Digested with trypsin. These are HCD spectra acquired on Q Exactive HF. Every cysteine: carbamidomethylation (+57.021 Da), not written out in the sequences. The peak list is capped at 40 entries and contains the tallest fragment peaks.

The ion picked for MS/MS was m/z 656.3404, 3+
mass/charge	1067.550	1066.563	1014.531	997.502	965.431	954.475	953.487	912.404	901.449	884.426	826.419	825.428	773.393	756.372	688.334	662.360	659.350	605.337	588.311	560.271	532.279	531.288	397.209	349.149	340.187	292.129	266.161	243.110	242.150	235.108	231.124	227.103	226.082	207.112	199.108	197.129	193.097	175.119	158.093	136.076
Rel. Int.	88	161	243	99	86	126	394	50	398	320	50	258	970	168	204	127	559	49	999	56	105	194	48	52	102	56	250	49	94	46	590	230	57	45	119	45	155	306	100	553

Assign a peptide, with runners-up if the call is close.
KHPELGYQLQNAGGGIER [high, 99%]

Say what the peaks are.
{"136.076": "Y immonium", "158.093": "y1-NH3+", "175.119": "y1+", "199.108": "int. PE-CO", "227.103": "int. PE", "242.150": "int. QL", "243.110": "int. QN", "266.161": "b2+", "292.129": "int. YQ", "340.187": "int. PEL", "349.149": "int. GYQ", "397.209": "int. PELG", "531.288": "y5+", "560.271": "int. PELGY", "588.311": "y6+", "605.337": "b5+", "659.350": "y7+", "662.360": "b6+", "688.334": "int. PELGYQ", "756.372": "y8-NH3+", "773.393": "y8+", "825.428": "b7+", "884.426": "y9-NH3+", "901.449": "y9+", "953.487": "b8+", "997.502": "y10-NH3+", "1014.531": "y10+", "1066.563": "b9+"}

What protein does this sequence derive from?
AB hydrolase-1 domain-containing protein (SMACR_12126, A0A8S8ZX34), residues 177 to 194 (shared; other genes: 1).

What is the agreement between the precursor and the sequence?
Taking 656.3413 as the calculated m/z, the error equals -1.4 ppm.

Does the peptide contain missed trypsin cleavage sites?
1, C-terminal to K1.

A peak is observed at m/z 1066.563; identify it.
m/z 1066.563 is labelled b9+, which refers to the first 9 residues (KHPELGYQL), charge 1+.